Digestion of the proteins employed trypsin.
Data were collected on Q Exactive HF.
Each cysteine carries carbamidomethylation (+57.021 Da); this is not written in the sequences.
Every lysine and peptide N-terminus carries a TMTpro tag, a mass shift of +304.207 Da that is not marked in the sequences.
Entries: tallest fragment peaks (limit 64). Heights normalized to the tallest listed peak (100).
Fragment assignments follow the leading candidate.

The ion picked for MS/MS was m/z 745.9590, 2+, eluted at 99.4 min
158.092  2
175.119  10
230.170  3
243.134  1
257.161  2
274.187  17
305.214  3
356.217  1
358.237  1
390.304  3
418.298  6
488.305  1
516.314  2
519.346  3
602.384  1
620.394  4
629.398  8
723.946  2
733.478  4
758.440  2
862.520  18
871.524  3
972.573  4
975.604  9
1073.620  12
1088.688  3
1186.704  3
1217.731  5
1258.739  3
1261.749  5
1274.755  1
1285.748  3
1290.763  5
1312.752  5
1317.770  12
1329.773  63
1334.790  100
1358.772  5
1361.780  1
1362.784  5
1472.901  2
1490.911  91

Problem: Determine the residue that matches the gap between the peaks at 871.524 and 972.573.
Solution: The observed gap, 101.049, agrees with the residue mass of threonine (T), 101.048.

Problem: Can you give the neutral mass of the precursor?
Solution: 1489.903 Da [(m/z − 1.00728) × 2].

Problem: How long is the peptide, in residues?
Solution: A total of 10 residues.

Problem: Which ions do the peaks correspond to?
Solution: 175.119 y1 +R; 274.187 y2 +V; 516.314 y4 +LE; 629.398 y5 +L; 758.440 y6 +E; 871.524 y7 +L; 972.573 y8 +T; 1073.620 y9 +T; 418.298 b1 +L; 519.346 b2 +T; 620.394 b3 +T; 733.478 b4 +L; 862.520 b5 +E; 975.604 b6 +L; 1088.688 b7 +L; 1217.731 b8 +E; 158.092 y1-NH3; 257.161 y2-NH3; 602.384 b3-H2O; 390.304 a1; 1490.911 parent; 356.217 int. LEL; 305.214 cleaved tag

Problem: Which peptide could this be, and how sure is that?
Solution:
1. LTTLELLEVR [99%]